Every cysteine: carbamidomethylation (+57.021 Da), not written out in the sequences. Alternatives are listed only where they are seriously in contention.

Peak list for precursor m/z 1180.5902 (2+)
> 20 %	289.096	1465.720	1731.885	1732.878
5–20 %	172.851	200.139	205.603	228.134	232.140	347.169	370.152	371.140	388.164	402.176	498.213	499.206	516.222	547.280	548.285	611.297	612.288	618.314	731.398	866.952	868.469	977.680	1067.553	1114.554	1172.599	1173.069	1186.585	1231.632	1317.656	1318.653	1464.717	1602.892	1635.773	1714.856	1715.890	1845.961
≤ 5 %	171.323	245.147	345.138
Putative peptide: QVCQLPGLFSYAQHIASIDGR, probability 0.99
Modifications: only the fixed ones; Formula: C104H162N30O31S; Theoretical neutral mass: 2359.1743 Da; Error: -3.6 ppm; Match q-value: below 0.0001; From protein: Mitochondrial carrier homolog 2 (MTCH2, Q9Y6C9); Residues: 47-67; Protein's organism: Homo sapiens; Order not fixed by the main ion series: Q1-V2, P6-L8, S10-Y11, A12-Q13, S17-I18, G20-R21
Matched peaks:
232.140,y2 +GR
347.169,y3 +D
547.280,y5 +SI
618.314,y6 +A
731.398,y7 +I
868.469,y8 +H
1067.553,y10 +AQ
1317.656,y12 +SY
1464.717,y13 +F
1731.885,y16 +PGL
228.134,b2 +QV
388.164,b3 +C
516.222,b4 +Q
1714.856,y16-NH3
370.152,b3-H2O
371.140,b3-NH3
498.213,b4-H2O
499.206,b4-NH3
611.297,b5-H2O
612.288,b5-NH3
200.139,a2
289.096,int. CQ
402.176,int. CQL

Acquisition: The sample is from Homo sapiens. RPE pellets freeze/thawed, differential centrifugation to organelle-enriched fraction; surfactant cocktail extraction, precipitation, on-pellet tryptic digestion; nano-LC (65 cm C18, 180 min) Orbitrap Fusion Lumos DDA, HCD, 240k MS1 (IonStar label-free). Conditions of this sample: material: retinal pigment epithelium, organelle-enriched fraction; clinical group: early AMD (Minnesota Grading System stage 2). Protein digestion was performed with trypsin. Instrument: Orbitrap Fusion Lumos.